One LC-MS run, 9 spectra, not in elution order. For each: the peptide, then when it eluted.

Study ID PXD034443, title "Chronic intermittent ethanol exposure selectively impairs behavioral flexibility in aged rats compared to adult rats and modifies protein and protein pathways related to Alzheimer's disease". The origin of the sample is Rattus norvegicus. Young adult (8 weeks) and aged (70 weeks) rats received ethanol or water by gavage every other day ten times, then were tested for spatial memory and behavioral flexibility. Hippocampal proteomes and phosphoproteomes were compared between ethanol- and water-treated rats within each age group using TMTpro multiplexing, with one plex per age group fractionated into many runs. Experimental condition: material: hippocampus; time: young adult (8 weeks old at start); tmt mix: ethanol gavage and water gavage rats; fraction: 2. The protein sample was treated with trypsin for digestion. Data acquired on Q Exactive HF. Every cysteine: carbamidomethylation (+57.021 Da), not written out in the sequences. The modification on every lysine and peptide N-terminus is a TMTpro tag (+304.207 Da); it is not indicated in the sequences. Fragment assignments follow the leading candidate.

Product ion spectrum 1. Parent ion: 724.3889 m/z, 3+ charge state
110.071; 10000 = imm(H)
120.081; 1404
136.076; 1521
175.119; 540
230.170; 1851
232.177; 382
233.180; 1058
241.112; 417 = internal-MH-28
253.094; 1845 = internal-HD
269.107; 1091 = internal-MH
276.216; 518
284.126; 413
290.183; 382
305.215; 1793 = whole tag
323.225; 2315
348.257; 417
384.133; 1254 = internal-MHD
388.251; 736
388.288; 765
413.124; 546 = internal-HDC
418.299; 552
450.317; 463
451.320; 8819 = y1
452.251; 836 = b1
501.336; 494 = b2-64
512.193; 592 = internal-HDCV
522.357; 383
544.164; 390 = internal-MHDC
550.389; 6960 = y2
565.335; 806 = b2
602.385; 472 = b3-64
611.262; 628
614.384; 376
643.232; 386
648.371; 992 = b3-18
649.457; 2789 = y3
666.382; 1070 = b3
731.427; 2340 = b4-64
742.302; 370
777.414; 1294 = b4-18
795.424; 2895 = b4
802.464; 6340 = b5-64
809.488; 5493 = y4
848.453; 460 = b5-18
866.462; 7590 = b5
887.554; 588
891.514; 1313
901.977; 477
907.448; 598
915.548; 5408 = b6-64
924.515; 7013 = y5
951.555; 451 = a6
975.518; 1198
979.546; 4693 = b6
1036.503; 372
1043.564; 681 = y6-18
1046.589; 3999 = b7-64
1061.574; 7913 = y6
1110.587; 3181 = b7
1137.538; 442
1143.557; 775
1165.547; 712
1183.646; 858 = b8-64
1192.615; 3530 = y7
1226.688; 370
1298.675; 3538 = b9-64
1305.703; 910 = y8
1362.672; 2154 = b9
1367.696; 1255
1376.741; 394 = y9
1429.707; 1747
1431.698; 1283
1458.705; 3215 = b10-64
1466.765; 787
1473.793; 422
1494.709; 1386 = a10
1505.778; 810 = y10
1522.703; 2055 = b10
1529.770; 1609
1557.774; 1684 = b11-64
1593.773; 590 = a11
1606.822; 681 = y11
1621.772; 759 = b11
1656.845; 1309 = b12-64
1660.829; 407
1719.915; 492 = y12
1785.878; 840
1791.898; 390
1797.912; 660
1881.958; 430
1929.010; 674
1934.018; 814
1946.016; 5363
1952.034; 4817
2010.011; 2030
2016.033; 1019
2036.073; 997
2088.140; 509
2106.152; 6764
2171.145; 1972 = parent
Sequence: M[Oxidation]LTEAIMHDCVVK
Est. probability: 0.99
RT (min): 74.8

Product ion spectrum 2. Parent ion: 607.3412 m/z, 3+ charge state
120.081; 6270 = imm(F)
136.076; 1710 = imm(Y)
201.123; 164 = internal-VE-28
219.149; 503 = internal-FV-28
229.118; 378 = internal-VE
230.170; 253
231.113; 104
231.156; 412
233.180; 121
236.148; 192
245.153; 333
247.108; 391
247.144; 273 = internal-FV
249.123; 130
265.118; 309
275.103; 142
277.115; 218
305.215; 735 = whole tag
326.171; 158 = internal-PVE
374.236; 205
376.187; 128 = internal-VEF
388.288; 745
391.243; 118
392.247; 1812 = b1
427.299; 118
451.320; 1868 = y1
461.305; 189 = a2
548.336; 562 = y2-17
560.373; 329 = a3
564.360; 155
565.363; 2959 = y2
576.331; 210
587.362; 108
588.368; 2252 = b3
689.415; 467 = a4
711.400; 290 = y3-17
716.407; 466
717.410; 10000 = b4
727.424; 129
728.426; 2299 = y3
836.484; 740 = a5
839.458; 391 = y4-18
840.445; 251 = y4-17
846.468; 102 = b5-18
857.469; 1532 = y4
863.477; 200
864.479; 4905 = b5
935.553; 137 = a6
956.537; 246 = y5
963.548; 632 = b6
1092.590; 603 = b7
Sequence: SPVEFVEYNK
Est. probability: 0.99
RT (min): 80.8

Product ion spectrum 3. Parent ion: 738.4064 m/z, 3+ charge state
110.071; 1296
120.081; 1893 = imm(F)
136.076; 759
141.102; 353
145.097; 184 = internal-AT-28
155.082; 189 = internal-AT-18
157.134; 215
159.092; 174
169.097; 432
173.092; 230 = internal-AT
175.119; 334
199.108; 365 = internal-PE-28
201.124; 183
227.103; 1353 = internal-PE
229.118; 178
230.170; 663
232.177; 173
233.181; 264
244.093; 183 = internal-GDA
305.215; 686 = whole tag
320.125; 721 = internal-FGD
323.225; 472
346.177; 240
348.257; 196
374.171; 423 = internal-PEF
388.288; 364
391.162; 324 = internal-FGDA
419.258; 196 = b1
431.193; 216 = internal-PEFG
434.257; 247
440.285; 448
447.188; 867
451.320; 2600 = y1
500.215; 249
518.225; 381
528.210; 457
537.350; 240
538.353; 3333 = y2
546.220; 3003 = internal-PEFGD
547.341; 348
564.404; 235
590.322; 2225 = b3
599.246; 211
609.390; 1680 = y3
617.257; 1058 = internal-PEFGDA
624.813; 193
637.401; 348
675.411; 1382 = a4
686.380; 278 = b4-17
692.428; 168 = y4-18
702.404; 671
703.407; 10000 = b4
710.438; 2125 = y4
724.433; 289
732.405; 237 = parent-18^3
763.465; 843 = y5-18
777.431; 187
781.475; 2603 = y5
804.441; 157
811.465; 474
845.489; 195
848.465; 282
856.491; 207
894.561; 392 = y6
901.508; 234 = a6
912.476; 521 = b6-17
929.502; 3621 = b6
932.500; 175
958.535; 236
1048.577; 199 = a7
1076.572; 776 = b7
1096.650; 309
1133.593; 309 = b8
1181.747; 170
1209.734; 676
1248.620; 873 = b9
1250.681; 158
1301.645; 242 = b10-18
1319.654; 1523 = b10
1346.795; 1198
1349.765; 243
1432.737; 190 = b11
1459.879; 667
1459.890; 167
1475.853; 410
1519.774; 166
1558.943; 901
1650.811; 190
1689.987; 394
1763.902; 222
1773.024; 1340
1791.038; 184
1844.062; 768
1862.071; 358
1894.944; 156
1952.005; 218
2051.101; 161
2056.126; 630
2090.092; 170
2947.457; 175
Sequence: NGNLPEFGDAIATASK
Est. probability: 0.99
RT (min): 85.3

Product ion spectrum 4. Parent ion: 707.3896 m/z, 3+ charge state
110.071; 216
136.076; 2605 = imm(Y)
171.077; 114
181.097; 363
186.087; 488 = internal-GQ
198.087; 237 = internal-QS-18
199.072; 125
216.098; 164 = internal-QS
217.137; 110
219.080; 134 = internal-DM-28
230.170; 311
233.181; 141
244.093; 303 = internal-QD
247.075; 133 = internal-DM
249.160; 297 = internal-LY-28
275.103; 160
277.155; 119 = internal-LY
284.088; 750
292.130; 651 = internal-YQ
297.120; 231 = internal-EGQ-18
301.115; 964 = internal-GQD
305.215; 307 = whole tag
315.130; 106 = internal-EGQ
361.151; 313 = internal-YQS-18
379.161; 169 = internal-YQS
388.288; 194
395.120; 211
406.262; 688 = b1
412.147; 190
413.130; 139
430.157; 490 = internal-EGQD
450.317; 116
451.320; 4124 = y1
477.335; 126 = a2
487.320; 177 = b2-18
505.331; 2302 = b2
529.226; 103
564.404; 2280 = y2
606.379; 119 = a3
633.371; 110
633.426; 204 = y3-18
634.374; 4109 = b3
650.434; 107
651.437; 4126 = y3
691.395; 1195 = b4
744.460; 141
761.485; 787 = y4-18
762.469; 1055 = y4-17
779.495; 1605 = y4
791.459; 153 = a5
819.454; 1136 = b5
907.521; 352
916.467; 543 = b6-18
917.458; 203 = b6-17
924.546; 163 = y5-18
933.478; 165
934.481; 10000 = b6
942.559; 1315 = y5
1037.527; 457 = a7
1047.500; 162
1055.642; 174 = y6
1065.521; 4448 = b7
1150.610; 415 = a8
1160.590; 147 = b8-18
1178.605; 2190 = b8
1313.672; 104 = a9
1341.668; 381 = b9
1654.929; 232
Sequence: TVEGQDMLYQSLK
Est. probability: 0.99
RT (min): 83.9

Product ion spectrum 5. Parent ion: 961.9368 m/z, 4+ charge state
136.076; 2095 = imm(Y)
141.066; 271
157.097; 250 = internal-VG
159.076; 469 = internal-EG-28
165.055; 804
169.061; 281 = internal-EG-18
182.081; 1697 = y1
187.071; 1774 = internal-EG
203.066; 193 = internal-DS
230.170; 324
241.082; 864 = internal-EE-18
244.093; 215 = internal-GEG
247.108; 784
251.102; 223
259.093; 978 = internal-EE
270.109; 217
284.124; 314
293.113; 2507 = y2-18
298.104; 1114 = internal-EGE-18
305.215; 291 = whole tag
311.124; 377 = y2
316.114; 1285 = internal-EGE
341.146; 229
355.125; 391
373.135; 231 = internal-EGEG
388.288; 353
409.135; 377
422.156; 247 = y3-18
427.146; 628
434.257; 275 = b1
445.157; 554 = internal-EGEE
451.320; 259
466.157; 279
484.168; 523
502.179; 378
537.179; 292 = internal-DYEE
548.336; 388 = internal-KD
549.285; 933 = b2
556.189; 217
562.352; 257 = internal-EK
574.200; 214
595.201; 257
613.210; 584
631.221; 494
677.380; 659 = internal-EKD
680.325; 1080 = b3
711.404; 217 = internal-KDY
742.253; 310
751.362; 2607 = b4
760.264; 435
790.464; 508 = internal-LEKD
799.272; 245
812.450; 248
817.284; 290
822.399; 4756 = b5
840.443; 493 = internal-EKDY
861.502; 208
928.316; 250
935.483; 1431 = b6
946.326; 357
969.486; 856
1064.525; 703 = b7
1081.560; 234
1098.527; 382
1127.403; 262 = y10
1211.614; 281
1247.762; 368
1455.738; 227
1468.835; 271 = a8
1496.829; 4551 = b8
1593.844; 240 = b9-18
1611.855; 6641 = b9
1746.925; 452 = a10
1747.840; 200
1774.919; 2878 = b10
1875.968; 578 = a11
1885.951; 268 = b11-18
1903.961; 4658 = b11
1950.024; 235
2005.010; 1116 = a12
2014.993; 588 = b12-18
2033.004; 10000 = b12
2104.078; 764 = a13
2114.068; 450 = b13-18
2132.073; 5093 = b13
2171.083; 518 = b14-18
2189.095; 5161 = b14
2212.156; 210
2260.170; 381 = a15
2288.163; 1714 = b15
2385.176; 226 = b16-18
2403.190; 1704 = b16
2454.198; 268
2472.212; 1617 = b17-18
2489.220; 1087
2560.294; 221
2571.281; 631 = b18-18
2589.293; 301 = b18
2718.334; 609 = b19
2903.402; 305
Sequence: EDMAALEKDYEEVGVDSVEGEGEEEGEEY
Est. probability: 0.99
RT (min): 97.6

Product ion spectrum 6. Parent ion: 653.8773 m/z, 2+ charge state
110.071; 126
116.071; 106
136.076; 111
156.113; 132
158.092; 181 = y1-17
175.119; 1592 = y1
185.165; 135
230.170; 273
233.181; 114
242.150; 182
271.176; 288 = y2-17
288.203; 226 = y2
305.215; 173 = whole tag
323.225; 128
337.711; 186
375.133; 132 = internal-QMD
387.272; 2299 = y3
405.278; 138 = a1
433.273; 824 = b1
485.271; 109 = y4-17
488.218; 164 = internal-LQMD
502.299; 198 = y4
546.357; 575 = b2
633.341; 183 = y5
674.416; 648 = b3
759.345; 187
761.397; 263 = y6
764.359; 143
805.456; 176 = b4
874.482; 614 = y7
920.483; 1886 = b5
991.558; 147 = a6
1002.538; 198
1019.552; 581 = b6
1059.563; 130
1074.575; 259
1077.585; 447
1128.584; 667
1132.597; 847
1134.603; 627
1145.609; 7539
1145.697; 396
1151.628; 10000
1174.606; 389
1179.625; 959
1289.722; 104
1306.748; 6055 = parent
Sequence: QLQMDVIR
Est. probability: 0.99
RT (min): 68.2

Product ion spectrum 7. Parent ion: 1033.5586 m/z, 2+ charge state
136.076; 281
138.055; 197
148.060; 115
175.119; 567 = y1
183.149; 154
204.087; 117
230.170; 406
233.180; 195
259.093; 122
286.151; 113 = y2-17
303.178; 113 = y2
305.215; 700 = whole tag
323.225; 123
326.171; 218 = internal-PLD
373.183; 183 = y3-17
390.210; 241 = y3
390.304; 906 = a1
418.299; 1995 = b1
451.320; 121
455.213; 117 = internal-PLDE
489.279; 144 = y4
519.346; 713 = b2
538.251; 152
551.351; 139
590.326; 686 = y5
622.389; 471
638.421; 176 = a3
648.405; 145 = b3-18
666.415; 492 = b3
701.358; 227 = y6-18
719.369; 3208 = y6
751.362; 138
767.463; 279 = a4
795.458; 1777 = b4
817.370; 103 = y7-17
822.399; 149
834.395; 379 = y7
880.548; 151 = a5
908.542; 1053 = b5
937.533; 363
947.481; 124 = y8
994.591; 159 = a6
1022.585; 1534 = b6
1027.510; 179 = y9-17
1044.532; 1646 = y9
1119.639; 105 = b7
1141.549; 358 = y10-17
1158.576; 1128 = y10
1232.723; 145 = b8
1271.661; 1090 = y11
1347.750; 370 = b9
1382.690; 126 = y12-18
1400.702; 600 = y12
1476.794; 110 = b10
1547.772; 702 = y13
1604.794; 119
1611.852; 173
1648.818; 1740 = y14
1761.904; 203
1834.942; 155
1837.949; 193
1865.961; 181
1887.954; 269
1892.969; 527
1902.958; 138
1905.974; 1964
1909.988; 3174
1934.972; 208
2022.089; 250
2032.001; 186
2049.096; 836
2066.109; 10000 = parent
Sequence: ITFEINPLDETVSQR
Est. probability: 0.99
RT (min): 97.2

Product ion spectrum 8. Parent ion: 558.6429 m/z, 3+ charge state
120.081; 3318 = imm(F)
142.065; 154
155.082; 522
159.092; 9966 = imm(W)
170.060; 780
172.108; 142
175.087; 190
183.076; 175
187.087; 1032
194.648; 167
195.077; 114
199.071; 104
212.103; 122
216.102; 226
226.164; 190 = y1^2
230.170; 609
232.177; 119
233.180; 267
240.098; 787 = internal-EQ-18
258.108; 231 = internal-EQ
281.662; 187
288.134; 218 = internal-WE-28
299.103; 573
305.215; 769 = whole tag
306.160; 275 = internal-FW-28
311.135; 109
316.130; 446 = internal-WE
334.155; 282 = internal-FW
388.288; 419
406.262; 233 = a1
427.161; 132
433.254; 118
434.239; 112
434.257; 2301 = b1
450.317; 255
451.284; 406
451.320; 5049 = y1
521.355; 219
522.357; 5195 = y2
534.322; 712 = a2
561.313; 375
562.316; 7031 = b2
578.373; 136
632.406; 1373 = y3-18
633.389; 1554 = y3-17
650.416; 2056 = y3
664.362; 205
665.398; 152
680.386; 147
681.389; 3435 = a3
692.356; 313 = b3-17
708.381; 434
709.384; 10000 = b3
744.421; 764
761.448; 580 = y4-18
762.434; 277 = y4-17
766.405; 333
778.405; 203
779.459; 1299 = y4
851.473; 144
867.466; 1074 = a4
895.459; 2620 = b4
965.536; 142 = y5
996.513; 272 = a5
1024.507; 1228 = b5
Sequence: EQFWEQAK
Est. probability: 0.99
RT (min): 71.1

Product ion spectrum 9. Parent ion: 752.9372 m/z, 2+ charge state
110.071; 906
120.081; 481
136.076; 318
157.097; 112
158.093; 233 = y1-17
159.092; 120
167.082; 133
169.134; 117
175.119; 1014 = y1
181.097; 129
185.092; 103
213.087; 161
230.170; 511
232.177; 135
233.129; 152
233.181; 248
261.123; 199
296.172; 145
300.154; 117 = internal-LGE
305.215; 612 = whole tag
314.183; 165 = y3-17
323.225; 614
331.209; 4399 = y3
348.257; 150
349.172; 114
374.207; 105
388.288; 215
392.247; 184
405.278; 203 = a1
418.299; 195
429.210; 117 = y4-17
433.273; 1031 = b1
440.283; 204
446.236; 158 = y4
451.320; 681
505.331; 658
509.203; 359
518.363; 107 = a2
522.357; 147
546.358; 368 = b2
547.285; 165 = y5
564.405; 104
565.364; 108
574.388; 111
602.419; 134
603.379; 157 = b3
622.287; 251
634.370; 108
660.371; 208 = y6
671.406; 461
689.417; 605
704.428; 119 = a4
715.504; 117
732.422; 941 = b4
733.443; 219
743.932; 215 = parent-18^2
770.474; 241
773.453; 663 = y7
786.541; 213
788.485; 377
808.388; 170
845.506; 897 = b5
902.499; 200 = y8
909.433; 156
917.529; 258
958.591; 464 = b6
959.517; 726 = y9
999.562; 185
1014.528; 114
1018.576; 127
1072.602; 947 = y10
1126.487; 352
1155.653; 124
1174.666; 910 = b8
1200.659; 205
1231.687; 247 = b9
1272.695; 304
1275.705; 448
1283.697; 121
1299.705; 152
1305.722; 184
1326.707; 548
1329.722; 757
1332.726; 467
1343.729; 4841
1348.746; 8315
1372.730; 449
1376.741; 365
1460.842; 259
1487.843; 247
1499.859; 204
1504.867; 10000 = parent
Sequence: QLGELLTDGVR
Est. probability: 0.99
RT (min): 85.7